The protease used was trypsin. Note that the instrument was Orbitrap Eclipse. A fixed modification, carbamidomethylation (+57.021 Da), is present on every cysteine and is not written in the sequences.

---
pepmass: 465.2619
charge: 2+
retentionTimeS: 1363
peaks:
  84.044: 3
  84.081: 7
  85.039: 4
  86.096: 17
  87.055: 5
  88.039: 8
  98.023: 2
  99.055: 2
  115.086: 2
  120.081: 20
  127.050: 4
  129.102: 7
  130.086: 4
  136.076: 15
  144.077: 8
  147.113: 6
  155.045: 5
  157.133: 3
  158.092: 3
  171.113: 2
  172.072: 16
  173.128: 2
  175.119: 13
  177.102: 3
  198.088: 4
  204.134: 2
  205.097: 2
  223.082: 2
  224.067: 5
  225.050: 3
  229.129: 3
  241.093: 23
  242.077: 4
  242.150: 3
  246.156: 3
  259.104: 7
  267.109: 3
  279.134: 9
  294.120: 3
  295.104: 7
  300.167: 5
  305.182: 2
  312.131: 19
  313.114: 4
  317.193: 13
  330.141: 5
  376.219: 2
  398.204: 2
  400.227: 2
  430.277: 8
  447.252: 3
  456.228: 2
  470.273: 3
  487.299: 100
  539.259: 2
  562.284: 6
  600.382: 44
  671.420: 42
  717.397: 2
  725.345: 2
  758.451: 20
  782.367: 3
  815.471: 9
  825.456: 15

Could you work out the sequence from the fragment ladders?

Precursor m/z = 465.2619, charge = 2+, neutral mass = 928.509 Da.

Reading the y ions from the C-terminus, with water plus a proton (19.018) as the start:
y1 175.119: +156.101 = R
y2 246.156: +71.037 = A
y3 317.193: +71.037 = A
y4 430.277: +113.084 = L/I
y5 487.299: +57.022 = G
y6 600.382: +113.083 = L/I
y7 671.420: +71.038 = A
y8 758.451: +87.031 = S
y9 815.471: +57.020 = G
MH+ minus the last y ion: 114.05 = N

b fragments, read from the N-terminus, starting with one proton (1.007):
b2 172.072: +171.065 = a gap that could be G + N
b3 259.104: +87.032 = S
b4 330.141: +71.037 = A

The spectrum matches NGSAIGIAAR, whose calculated mass is 928.509 Da. Note that the steps do not separate L from I.

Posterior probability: 0.99
Interpreted peaks:
- imm. L/I, 86.10
- a1, 87.06
- a2, 144.08
- b2-NH3, 155.05
- y1-NH3, 158.09
- int(IG), 171.11
- b2, 172.07
- y1, 175.12
- y2-NH3, 229.13
- b3-H2O, 241.09
- b3-NH3, 242.08
- int(AIG), 242.15
- y2, 246.16
- b3, 259.10
- y3-NH3, 300.17
- b4-H2O, 312.13
- b4-NH3, 313.11
- y3, 317.19
- b4, 330.14
- y4, 430.28
- y5-NH3, 470.27
- y5, 487.30
- y6, 600.38
- y7, 671.42
- y8, 758.45
- y9, 815.47